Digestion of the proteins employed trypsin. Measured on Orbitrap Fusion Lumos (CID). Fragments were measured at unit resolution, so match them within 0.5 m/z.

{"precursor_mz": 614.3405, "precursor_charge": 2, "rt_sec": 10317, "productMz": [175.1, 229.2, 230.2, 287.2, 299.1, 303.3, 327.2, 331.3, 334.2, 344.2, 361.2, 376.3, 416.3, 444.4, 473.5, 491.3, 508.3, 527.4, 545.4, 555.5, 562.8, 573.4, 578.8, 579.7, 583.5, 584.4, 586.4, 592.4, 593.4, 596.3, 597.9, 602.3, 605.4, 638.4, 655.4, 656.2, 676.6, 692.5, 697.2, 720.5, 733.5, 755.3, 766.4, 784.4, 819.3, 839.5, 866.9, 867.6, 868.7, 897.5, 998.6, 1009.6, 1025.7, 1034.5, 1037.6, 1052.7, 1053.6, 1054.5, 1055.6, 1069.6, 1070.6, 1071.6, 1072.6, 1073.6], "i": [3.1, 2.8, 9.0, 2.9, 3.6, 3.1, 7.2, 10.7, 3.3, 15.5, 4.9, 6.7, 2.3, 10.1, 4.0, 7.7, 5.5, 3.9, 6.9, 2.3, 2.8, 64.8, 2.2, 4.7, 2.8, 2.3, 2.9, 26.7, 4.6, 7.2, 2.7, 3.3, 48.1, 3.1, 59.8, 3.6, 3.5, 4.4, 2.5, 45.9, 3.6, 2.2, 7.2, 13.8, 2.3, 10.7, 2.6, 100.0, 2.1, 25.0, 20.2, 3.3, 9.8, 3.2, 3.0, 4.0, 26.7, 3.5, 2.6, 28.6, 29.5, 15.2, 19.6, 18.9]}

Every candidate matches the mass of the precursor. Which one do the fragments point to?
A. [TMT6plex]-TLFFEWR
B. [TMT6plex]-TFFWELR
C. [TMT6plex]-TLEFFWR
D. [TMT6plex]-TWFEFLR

C = [TMT6plex]-TLEFFWR. Totals of matched b and y ions: 8 for A, 4 for B, 12 for C and 4 for D.

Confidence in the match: secure
Fragment ions:
y1 175.1
a1 303.3
b1 331.3
y2-NH3 344.2
y2 361.2
a2 416.3
b2 444.4
y3-NH3 491.3
y3 508.3
a3 545.4
b3-H2O 555.5
b3 573.4
prec-H2O++ 605.4
y4-NH3 638.4
y4 655.4
y4 M+1 656.2
a4 692.5
b4 720.5
y5-H2O 766.4
y5 784.4
a5 839.5
b5 867.6
b5 M+1 868.7
y6 897.5
a6 1025.7
b6 1053.6
b6 M+1 1054.5